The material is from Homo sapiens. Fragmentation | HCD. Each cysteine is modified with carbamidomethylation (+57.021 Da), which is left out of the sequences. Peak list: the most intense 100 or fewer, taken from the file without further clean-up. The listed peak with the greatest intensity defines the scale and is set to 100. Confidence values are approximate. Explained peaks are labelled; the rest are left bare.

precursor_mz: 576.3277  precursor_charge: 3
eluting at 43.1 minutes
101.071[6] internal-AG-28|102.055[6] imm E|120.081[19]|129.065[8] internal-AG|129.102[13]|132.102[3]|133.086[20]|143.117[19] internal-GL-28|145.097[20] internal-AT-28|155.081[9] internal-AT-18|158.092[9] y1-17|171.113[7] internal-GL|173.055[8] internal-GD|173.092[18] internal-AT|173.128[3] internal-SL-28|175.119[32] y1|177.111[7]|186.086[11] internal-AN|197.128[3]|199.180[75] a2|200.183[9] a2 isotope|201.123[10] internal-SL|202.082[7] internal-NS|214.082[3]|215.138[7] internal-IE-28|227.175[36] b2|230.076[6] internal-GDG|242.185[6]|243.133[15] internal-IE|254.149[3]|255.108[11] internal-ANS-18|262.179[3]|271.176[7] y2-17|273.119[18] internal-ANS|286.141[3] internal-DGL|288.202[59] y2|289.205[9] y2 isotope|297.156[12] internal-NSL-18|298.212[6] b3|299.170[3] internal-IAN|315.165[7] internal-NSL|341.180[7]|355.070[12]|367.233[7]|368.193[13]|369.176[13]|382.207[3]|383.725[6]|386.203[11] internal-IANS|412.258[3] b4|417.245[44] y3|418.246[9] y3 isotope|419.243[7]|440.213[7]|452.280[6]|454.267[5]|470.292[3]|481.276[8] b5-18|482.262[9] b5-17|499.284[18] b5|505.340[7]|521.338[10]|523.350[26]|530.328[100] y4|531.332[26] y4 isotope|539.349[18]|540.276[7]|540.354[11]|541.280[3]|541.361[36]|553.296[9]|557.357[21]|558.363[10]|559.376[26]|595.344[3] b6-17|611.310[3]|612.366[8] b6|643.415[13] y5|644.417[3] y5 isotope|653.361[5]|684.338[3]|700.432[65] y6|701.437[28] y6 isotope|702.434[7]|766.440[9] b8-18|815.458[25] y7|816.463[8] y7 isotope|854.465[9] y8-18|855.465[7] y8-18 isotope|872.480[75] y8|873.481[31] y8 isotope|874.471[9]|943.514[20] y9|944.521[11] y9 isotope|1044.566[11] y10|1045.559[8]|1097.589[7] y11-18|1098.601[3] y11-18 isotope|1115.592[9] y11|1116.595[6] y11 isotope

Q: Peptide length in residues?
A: The peptide has 17 residues.

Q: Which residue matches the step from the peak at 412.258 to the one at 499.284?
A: Delta = 87.026; match: serine (S) (residue mass 87.032).

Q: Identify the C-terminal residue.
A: Arginine, i.e. R.

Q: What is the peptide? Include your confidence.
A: LIANSLATAGDGLIELR
Probability correct: 99%

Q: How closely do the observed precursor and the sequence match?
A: Error in ppm: -0.7 (calculated m/z 576.3281).

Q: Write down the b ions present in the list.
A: b2, b3, b4, b5 and b6.

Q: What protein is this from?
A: Prohibitin 1 (PHB1, P35232), residues 223 to 239.

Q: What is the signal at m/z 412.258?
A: The peak at m/z 412.258 is b4: the first 4 residues (LIAN), charge 1+.